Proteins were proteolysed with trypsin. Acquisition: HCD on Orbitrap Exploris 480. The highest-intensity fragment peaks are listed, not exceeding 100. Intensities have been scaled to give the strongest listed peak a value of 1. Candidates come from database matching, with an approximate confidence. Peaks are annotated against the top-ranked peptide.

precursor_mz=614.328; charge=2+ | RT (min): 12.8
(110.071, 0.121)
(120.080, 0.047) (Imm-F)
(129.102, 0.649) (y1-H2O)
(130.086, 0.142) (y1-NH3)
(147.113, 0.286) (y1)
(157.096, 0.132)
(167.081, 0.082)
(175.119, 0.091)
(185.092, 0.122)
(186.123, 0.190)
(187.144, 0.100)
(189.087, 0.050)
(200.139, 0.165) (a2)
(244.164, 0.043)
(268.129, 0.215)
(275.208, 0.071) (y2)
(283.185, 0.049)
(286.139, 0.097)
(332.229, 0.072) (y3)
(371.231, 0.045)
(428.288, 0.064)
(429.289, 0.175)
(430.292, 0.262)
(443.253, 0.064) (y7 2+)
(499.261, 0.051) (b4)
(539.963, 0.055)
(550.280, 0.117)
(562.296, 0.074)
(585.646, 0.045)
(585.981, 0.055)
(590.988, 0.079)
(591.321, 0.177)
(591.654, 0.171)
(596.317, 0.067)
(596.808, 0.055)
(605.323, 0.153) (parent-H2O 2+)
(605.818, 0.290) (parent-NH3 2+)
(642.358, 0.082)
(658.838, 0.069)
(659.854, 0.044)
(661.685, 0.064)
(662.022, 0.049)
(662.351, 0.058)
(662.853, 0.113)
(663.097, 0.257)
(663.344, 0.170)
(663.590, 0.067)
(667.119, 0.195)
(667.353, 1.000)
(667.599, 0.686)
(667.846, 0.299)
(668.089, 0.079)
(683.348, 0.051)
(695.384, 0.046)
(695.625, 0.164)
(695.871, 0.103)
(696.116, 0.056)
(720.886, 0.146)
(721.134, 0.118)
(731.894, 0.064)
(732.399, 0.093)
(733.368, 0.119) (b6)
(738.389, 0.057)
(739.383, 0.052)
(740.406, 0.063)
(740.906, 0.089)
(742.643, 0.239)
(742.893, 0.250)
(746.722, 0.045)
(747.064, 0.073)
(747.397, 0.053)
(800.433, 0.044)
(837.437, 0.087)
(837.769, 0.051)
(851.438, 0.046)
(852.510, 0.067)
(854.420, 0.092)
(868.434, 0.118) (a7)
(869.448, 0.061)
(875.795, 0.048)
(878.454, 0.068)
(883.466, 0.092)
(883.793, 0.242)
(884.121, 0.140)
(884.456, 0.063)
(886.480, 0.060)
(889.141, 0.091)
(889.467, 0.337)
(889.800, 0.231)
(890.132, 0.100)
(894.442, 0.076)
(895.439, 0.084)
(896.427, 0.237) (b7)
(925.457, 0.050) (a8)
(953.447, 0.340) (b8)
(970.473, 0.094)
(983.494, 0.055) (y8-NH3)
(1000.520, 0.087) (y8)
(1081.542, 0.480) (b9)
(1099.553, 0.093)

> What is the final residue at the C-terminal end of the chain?
Lysine, written K.

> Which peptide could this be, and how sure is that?
NLDRFSYGKK
Estimated confidence: 0.99

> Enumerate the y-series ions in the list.
y1, y2, y3, y7 and y8.

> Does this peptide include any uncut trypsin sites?
2 (after R4 and K9).

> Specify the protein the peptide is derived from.
Uncharacterized protein (Amuc_1149, B2UR90), residues 165 to 174.

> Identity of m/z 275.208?
The peak at m/z 275.208 comes from y2, that is, the last 2 residues (KK), charge 1+.